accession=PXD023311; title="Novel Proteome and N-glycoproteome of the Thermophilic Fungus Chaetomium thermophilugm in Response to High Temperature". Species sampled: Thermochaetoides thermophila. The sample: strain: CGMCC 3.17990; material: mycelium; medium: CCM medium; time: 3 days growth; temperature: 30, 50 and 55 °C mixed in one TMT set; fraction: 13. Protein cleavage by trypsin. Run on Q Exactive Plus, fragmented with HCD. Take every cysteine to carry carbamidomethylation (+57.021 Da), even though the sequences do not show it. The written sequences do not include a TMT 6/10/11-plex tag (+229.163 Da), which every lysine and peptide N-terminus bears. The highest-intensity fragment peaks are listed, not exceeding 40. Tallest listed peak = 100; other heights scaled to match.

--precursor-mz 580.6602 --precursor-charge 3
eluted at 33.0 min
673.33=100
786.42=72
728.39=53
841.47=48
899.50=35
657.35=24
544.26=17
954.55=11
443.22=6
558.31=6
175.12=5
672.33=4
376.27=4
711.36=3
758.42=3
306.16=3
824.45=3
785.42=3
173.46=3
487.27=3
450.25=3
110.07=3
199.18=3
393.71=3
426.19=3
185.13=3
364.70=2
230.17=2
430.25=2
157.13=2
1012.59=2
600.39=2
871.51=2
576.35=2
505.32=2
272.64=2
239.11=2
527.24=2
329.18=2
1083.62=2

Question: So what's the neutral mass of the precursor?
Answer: 1738.959 Da, i.e. (m/z − 1.00728) × 3.

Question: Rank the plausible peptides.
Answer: AEGADIIIALTHMR (confident)

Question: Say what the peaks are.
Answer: imm H = 110.07, internal IA-CO = 157.13, y1 = 175.12, internal IA = 185.13, intact tag = 230.17, internal TH = 239.11, y4^2 = 272.64, y2 = 306.16, y5^2 = 329.18, y6^2 = 364.70, y3-NH3 = 426.19, b2 = 430.25, y3 = 443.22, b3 = 487.27, y4-NH3 = 527.24, y4 = 544.26, b4 = 558.31, y5 = 657.35, b5 = 673.33, y6-NH3 = 711.36, y6 = 728.39, a6 = 758.42, b6 = 786.42, y7-NH3 = 824.45, y7 = 841.47, a7 = 871.51, b7 = 899.50, y8 = 954.55, b8 = 1012.59, b9 = 1083.62